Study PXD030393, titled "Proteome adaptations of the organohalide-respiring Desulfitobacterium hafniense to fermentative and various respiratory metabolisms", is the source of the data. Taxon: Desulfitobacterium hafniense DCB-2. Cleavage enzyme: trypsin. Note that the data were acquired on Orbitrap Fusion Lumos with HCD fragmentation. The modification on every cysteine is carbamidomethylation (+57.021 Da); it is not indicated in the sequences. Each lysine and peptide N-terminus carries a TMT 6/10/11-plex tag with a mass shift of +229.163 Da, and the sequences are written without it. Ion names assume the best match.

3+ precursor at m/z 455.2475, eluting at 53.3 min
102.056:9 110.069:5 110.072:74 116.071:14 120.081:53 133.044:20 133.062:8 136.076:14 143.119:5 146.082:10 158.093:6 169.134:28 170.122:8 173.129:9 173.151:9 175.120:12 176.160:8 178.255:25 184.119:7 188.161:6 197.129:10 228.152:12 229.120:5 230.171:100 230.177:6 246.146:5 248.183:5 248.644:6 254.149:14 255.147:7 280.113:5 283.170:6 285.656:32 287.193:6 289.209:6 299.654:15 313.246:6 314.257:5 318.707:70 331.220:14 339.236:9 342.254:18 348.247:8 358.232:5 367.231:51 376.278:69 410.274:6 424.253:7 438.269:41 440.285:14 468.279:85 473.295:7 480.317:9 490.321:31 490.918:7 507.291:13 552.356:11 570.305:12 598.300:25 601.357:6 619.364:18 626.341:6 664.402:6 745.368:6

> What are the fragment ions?
y1 at 376.278, y2 at 490.321, y3 at 619.364, b1 at 367.231, b1^2 at 184.119, b2 at 438.269, b3 at 598.300, b3^2 at 299.654, b4 at 745.368, y2-NH3 at 473.295, y3-H2O at 601.357, a1 at 339.236, a2 at 410.274, a3 at 570.305, immonium E at 102.056, immonium H at 110.072, immonium F at 120.081, immonium C(cam) at 133.044, intact tag at 230.171

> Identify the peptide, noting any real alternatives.
HACFENK
Probability: 98%
Alternative assignments: -

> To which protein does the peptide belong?
Uncharacterized protein (Dhaf_4665, B8FXR1), residues 130 to 136.